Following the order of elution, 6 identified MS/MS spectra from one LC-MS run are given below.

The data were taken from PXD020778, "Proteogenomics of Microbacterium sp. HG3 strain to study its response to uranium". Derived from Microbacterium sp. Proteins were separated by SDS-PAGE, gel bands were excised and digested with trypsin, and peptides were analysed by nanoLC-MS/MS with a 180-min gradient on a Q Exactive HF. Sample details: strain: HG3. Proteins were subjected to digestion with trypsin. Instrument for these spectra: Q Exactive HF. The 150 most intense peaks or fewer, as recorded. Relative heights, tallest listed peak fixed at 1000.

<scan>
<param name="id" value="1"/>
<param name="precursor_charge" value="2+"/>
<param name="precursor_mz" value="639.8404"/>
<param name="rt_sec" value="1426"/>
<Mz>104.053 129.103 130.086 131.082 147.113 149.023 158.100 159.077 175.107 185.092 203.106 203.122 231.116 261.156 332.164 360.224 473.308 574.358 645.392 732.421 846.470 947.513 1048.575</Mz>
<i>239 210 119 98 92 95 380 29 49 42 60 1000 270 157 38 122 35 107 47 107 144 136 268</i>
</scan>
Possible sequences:
* MVTTNSATLVNK (99%)
Calculated monoisotopic mass: 1277.6649 Da
Residues whose order the peaks leave open: M1-V2
Explained peaks:
  104.05 imm(M)
  129.10 y1-H2O
  130.09 y1-NH3
  131.08 internal SA-CO
  147.11 y1
  159.08 internal SA
  203.12 a2
  231.12 b2
  261.16 y2
  332.16 b3
  360.22 y3
  473.31 y4
  574.36 y5
  645.39 y6
  732.42 y7
  846.47 y8
  947.51 y9

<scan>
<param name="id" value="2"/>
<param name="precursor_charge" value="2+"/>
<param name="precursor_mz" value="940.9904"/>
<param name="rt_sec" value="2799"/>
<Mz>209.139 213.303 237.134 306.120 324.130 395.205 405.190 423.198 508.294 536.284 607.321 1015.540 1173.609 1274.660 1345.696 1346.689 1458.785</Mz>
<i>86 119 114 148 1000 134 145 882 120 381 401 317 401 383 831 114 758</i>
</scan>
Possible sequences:
* EGHVIATGTPSELITAER (90%)
Calculated monoisotopic mass: 1879.9640 Da
Residues whose order the peaks leave open: E1-H3, G8-T9, P10-R18
Explained peaks:
  209.14 internal HV-CO
  237.13 internal HV
  306.12 b3-H2O
  324.13 b3
  395.21 a4
  405.19 b4-H2O
  423.20 b4
  536.28 b5
  607.32 b6
  1015.54 y9
  1173.61 y11
  1274.66 y12
  1345.70 y13
  1346.69 y13 iso1
  1458.79 y14

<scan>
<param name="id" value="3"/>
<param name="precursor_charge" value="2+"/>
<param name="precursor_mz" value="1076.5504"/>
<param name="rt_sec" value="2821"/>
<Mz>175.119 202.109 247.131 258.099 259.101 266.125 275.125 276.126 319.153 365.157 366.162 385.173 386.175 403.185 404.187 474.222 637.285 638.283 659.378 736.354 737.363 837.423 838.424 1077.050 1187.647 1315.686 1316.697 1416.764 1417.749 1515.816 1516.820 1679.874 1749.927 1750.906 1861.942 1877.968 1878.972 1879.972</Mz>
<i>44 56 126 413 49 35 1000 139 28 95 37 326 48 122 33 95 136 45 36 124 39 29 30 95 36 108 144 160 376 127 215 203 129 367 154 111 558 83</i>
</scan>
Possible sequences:
* HHQAYVTGANTALEQLATAR (90%)
Calculated monoisotopic mass: 2151.0821 Da
Residues whose order the peaks leave open: G8-A9, N10-E14, Q15-A19
Explained peaks:
  175.12 y1
  247.13 a2
  266.13 internal HQ
  275.13 b2
  276.13 b2 iso1
  385.17 b3-H2O
  386.18 b3-H2O iso1
  403.19 b3
  404.19 b3 iso1
  474.22 b4
  637.29 b5
  638.28 b5 iso1
  659.38 y6
  736.35 b6
  737.36 b6 iso1
  1187.65 y11
  1315.69 y13
  1316.70 y13 iso1
  1416.76 y14
  1515.82 y15
  1516.82 y15 iso1
  1749.93 y17
  1877.97 y18

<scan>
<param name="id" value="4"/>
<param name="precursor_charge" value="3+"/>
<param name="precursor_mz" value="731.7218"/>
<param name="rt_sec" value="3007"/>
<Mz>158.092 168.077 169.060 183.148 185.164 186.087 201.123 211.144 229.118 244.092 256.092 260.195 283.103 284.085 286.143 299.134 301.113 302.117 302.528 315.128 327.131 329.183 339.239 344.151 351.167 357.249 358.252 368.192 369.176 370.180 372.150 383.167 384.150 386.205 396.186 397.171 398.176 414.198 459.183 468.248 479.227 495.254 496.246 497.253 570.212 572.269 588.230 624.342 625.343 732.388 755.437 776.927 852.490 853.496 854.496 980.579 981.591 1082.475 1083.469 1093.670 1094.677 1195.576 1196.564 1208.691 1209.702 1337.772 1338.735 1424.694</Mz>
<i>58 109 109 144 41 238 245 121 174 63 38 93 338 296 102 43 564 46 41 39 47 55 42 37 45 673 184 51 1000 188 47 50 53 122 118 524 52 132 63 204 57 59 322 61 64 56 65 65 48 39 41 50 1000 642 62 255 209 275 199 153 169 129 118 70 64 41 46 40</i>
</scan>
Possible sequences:
* QGDIVESGAGADIKPGNNLPLK (90%)
Calculated monoisotopic mass: 2192.1437 Da
Residues whose order the peaks leave open: Q1-G2, V5-A11, G16-L19, L21-K22
Explained peaks:
  158.09 a2
  168.08 b2-H2O
  169.06 b2-NH3
  183.15 internal LP-CO
  186.09 b2
  201.12 internal DI-CO
  211.14 internal LP
  229.12 internal DI
  244.09 internal GAD
  260.20 y2
  283.10 b3-H2O
  284.09 b3-NH3
  301.11 b3
  302.12 b3 iso1
  315.13 internal AGAD
  339.24 y3-H2O
  357.25 y3
  358.25 y3 iso1
  383.17 internal PGNN
  396.19 b4-H2O
  397.17 b4-NH3
  398.18 b4-NH3 iso1
  414.20 b4
  495.25 b5-H2O
  755.44 y7
  852.49 y8
  853.50 y8 iso1
  854.50 y8 iso2
  980.58 y9
  981.59 y9 iso1
  1082.48 b12-H2O
  1093.67 y10
  1094.68 y10 iso1
  1208.69 y11
  1209.70 y11 iso1

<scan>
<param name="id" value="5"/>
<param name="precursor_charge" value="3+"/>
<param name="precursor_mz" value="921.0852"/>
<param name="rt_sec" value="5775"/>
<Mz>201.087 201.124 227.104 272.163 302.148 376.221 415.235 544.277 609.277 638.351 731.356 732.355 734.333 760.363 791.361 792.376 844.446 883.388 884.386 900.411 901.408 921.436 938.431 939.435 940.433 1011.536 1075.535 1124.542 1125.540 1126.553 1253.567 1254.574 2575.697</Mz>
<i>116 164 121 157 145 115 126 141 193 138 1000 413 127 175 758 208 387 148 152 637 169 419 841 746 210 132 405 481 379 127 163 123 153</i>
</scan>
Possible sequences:
* DGKGENGELPPNNWESVFGGGMWQR (90%)
Calculated monoisotopic mass: 2760.2351 Da
Residues whose order the peaks leave open: D1-L9, P10-W14, S16-V17, G20-R25
Explained peaks:
  609.28 internal PPNNW
  734.33 y6
  791.36 y7
  883.39 b9-NH3
  884.39 b9-NH3 iso1
  900.41 b9
  901.41 b9 iso1
  938.43 y8
  939.44 y8 iso1
  940.43 y8 iso2
  1124.54 y10
  1125.54 y10 iso1
  1253.57 y11
  1254.57 y11 iso1

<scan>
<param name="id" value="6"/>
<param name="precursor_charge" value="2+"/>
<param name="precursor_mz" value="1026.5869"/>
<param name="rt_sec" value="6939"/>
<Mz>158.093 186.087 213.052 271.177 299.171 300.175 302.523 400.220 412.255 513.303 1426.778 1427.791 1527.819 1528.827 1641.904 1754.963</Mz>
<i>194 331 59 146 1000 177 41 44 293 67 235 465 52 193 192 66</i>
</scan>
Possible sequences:
* NAIIITPSADLDLAVADLVK (90%)
Calculated monoisotopic mass: 2051.1514 Da
Residues whose order the peaks leave open: N1-A2, P7-K20
Explained peaks:
  158.09 a2
  186.09 b2
  271.18 a3
  299.17 b3
  300.18 b3 iso1
  412.26 b4
  1426.78 y14
  1527.82 y15